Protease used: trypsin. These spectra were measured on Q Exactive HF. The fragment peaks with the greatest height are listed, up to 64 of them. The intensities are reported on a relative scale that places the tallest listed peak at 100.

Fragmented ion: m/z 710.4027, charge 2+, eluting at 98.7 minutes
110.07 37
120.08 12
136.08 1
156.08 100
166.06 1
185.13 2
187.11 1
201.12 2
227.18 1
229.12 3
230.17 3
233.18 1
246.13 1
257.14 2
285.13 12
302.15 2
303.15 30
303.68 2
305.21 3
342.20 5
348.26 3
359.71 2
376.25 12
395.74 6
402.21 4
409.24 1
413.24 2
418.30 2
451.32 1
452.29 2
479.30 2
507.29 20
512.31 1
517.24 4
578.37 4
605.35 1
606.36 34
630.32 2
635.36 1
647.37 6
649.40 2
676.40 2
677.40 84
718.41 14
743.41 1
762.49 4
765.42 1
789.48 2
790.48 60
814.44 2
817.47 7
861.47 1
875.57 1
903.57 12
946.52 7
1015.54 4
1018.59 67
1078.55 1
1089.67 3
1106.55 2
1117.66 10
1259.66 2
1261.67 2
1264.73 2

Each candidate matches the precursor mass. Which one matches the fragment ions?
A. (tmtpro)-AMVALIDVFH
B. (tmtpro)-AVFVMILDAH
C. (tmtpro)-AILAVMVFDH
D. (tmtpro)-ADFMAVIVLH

A. b and y ions matched to peaks: 16 for A, 3 for B, 5 for C and 3 for D.

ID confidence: secure
Annotated peaks:
110.07 imm H
120.08 imm F
156.08 y1
185.13 int. AL
201.12 int. ID-CO
227.18 int. LI
229.12 int. ID
285.13 y2-H2O
302.15 int. MVA
303.15 y2
305.21 tag ion
342.20 int. LID
348.26 a1
376.25 b1
402.21 y3
413.24 int. ALID
479.30 a2
507.29 b2
517.24 y4
578.37 a3
606.36 b3
630.32 y5
649.40 a4
677.40 b4
743.41 y6
762.49 a5
790.48 b5
814.44 y7
875.57 a6
903.57 b6
1018.59 b7
1089.67 a8
1117.66 b8
1264.73 b9